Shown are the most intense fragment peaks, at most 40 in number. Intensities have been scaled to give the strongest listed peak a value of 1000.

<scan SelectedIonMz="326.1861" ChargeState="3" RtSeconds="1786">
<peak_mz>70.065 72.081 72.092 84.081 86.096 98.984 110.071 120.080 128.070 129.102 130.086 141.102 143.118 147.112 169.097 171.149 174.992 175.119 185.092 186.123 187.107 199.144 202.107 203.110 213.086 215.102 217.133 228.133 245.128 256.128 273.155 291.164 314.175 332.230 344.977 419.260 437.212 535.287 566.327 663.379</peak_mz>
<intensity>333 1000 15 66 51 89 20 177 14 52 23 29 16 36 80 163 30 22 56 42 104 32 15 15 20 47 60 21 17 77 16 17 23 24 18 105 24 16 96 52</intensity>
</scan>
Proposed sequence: VVDPFSK(cam)K (fairly confident)
Formula: C45H73N11O13
Theoretical neutral mass: 975.5389 Da
Error: -2.5 ppm
Explained intensity: 80%
Backbone bonds with an ion: 6 of 7
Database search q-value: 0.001
Identified fragments: V immonium at 72.081; P immonium at 70.065; F immonium at 120.080; a2+ at 171.149; y3+ at 419.260; VD-CO internal at 187.107; y4+ at 566.327; K-NH3 immonium at 84.081; PF-CO internal at 217.133; DP-CO internal at 185.092; y5+ at 663.379; y1-H2O+ at 129.102; VD internal at 215.102; y1+ at 147.112; b2+ at 199.144; y2+ at 332.230; y1-NH3+ at 130.086; b3+ at 314.175; DP internal at 213.086; PF internal at 245.128; SK(cam) internal at 273.155

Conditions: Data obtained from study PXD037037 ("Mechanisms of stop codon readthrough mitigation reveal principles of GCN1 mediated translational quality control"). The study's record names Caenorhabditis elegans and Homo sapiens. Proteins were digested with trypsin. Which instrument and fragmentation? Q Exactive HF and HCD.